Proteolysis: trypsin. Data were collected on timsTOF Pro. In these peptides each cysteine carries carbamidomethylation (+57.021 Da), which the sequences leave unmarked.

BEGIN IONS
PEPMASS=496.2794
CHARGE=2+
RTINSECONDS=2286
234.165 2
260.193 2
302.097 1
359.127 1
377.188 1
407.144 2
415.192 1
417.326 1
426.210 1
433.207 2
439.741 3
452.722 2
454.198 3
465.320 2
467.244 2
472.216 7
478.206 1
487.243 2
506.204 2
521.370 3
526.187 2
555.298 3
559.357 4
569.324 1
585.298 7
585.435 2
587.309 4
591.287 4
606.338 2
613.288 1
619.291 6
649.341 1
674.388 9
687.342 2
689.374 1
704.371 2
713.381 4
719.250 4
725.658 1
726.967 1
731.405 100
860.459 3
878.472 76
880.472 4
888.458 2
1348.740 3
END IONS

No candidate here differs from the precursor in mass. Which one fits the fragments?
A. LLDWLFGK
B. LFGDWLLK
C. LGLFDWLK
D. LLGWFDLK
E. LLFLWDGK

LFGDWLLK (B).

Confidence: 99%
Fragment assignments: 260.193 is y2, 415.192 is b4-H2O, 433.207 is b4, 439.741 is y7²⁺, 472.216 is internal GDWL, 506.204 is internal FGDW, 559.357 is y4, 591.287 is a5, 619.291 is b5, 674.388 is y5, 731.405 is y6, 860.459 is y7-H2O, 878.472 is y7